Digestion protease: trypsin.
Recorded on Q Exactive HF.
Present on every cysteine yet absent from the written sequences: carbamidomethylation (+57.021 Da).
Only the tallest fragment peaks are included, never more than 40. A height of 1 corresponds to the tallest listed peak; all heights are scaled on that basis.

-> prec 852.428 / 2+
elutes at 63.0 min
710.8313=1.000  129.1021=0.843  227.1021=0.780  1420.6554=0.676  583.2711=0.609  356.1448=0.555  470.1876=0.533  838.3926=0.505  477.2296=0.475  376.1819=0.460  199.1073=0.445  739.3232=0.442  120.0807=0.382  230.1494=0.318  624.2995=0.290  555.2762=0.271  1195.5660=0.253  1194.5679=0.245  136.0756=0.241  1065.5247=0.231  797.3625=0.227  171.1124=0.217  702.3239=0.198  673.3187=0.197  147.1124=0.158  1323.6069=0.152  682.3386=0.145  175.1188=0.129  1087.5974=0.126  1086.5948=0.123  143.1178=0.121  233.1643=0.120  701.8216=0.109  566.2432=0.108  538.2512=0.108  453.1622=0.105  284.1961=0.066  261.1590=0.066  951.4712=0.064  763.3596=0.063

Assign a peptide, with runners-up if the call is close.
LGIPEENIVDFTKGDG, probability 99%

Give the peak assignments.
120.0807 imm F
143.1178 a2
171.1124 b2
199.1073 int(PE-28)
227.1021 int(PE)
230.1494 int(TK)
284.1961 b3
356.1448 int(PEE)
376.1819 y4
470.1876 int(PEEN)
477.2296 y5
583.2711 int(PEENI)
624.2995 y6
682.3386 int(PEENIV)
701.8216 y13-18^2
702.3239 y13-17^2
710.8313 y13^2
739.3232 y7
838.3926 y8
951.4712 y9
1065.5247 y10
1194.5679 y11
1195.5660 y11+i
1323.6069 y12
1420.6554 y13

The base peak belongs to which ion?
Peak at m/z 710.8313, assigned y13^2: the last 13 residues (PEENIVDFTKGDG), charge 2+.